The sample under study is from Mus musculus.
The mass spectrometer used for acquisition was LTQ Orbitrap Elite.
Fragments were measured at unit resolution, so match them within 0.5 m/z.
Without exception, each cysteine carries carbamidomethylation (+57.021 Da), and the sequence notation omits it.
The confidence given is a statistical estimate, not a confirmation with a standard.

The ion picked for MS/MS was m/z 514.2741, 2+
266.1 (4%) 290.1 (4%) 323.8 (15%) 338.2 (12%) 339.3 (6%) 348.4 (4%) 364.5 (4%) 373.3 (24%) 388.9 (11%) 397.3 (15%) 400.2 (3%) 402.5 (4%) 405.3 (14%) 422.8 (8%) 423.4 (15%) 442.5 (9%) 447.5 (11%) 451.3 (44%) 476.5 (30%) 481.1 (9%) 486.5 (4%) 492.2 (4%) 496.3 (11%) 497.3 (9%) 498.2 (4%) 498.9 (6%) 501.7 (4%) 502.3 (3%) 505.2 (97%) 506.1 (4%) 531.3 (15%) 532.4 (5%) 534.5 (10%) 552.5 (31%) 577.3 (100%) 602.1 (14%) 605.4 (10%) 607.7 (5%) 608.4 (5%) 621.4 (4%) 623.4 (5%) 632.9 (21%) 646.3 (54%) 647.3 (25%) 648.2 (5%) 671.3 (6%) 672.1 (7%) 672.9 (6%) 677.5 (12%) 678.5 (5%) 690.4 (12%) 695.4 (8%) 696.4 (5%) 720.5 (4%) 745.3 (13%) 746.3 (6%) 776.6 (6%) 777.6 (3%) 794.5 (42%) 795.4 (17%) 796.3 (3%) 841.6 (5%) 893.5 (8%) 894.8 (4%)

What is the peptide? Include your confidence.
1. [Ammonia-loss]-QLLLTADDR (confident, 99%)

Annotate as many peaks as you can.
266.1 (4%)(unassigned) 290.1 (4%)(y2) 323.8 (15%)(unassigned) 338.2 (12%)(b3) 339.3 (6%)(unassigned) 348.4 (4%)(unassigned) 364.5 (4%)(unassigned) 373.3 (24%)(unassigned) 388.9 (11%)(unassigned) 397.3 (15%)(unassigned) 400.2 (3%)(unassigned) 402.5 (4%)(unassigned) 405.3 (14%)(y3) 422.8 (8%)(unassigned) 423.4 (15%)(a4) 442.5 (9%)(unassigned) 447.5 (11%)(unassigned) 451.3 (44%)(b4) 476.5 (30%)(y4) 481.1 (9%)(unassigned) 486.5 (4%)(unassigned) 492.2 (4%)(unassigned) 496.3 (11%)(unassigned) 497.3 (9%)(unassigned) 498.2 (4%)(unassigned) 498.9 (6%)(unassigned) 501.7 (4%)(unassigned) 502.3 (3%)(unassigned) 505.2 (97%)(precursor-H2O++) 506.1 (4%)(unassigned) 531.3 (15%)(unassigned) 532.4 (5%)(unassigned) 534.5 (10%)(b5-H2O) 552.5 (31%)(b5) 577.3 (100%)(y5) 602.1 (14%)(unassigned) 605.4 (10%)(b6-H2O) 607.7 (5%)(unassigned) 608.4 (5%)(unassigned) 621.4 (4%)(unassigned) 623.4 (5%)(b6) 632.9 (21%)(unassigned) 646.3 (54%)(unassigned) 647.3 (25%)(unassigned) 648.2 (5%)(unassigned) 671.3 (6%)(unassigned) 672.1 (7%)(unassigned) 672.9 (6%)(unassigned) 677.5 (12%)(unassigned) 678.5 (5%)(unassigned) 690.4 (12%)(y6) 695.4 (8%)(unassigned) 696.4 (5%)(unassigned) 720.5 (4%)(b7-H2O) 745.3 (13%)(unassigned) 746.3 (6%)(unassigned) 776.6 (6%)(unassigned) 777.6 (3%)(unassigned) 794.5 (42%)(unassigned) 795.4 (17%)(unassigned) 796.3 (3%)(unassigned) 841.6 (5%)(unassigned) 893.5 (8%)(unassigned) 894.8 (4%)(unassigned)

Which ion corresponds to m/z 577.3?
At m/z 577.3: y5, corresponding to the last 5 residues (TADDR), charge 1+.